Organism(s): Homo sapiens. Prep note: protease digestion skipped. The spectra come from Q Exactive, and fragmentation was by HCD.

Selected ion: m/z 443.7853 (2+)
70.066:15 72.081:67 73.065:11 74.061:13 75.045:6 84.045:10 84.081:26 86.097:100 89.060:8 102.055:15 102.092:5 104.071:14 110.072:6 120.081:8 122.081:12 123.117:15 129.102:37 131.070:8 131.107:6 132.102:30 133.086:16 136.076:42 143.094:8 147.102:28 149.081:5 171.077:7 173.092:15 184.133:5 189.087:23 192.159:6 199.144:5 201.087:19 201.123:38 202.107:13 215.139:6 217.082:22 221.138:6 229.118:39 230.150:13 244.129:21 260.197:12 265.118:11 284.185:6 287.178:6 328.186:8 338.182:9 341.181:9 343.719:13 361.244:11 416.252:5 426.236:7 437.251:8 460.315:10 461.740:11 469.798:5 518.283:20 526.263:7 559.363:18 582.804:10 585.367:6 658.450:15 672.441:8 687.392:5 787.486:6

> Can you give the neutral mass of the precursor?
885.556 Da [(m/z − 1.00728) × 2].

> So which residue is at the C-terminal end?
Leucine or isoleucine, written L/I.

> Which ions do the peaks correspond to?
132.102 = y1+ +L, 260.197 = y2+ +K, 361.244 = y3+ +T, 460.315 = y4+ +V, 658.450 = y6+ +VV, 787.486 = y7+ +E, 229.118 = b2+ +VE, 328.186 = b3+ +V, 201.123 = a2+, 72.081 = imm V, 74.061 = imm T, 84.045 = imm E-H2O, 84.081 = imm K-NH3, 86.097 = imm L/I, 102.055 = imm E

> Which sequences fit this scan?
VEVVVTKL
Confidence in the match: very high, 99%